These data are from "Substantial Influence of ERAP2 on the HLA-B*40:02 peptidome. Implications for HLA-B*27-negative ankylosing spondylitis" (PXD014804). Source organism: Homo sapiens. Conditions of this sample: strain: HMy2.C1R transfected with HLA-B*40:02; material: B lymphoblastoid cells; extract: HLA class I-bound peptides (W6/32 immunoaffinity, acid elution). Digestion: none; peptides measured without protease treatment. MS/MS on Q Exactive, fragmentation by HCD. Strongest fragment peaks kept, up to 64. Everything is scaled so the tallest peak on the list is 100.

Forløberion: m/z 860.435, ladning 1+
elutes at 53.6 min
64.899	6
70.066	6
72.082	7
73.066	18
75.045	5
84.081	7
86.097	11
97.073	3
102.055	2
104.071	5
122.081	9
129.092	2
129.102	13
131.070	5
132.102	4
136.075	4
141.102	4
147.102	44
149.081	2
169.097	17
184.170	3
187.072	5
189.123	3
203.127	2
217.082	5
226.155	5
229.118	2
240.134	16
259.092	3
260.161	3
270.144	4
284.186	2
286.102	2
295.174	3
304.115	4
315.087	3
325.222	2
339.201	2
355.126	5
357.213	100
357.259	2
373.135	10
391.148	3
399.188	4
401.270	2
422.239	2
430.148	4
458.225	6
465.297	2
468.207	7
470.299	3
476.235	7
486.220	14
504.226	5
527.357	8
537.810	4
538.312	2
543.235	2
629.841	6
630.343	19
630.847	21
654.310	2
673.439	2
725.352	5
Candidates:
#1 SESSLPAAV | high
Molecular formula: C36H61N9O15
Bond coverage: 6 of 8
Protein: PML-RARA-regulated adapter molecule 1 (PRAM1, Q96QH2)
Position in protein: 389-397
Organism: Homo sapiens
Residues whose order the peaks leave open: S1-E2, A8-V9
Peak identities: immonium P 70.066, immonium V 72.082, immonium L/I 86.097, immonium E 102.055, y2 189.123, b2 217.082, int(PAA) 240.134, y3 260.161, b3 304.115, y4-H2O 339.201, y4 357.213, b4-H2O 373.135, b4 391.148, y5 470.299, a5 476.235, b5-H2O 486.220, b5 504.226, b7-H2O 654.310, b8-H2O 725.352